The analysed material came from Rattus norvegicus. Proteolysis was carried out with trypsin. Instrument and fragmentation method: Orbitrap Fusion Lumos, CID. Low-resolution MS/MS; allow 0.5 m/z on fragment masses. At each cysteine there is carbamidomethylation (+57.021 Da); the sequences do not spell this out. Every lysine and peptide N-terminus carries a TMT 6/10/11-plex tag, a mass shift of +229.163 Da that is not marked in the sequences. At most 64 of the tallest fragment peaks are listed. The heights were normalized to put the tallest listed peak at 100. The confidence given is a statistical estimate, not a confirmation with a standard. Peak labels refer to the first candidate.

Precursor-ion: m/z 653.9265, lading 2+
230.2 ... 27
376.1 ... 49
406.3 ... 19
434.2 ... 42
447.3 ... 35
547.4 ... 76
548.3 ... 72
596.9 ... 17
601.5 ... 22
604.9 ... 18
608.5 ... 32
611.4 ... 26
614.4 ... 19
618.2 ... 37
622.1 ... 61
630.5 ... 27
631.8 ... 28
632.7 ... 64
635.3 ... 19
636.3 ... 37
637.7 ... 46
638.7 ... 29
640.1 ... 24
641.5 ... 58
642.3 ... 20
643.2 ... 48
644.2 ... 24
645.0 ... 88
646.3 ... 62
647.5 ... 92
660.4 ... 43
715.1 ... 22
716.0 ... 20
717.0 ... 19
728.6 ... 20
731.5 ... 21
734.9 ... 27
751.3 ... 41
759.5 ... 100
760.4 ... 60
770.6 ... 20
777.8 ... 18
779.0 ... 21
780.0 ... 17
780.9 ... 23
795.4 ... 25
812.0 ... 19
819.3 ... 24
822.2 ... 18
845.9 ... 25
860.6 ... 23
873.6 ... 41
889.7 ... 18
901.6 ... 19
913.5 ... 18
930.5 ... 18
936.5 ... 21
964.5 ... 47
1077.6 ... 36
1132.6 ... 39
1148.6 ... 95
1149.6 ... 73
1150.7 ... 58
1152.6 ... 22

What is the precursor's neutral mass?
Result 1305.838 Da; calc: (m/z − 1.00728) × 2.

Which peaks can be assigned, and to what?
376.1: y1 | 447.3: y2 | 647.5: y4 | 760.4: y5 | 873.6: y6 | 434.2: b2 | 547.4: b3 | 660.4: b4 | 759.5: b5 | 860.6: b6 | 913.5: b7-H2O | 406.3: a2 | 731.5: a5 | 645.0: parent-H2O 2+

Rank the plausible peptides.
GFLLVTAK [0.99]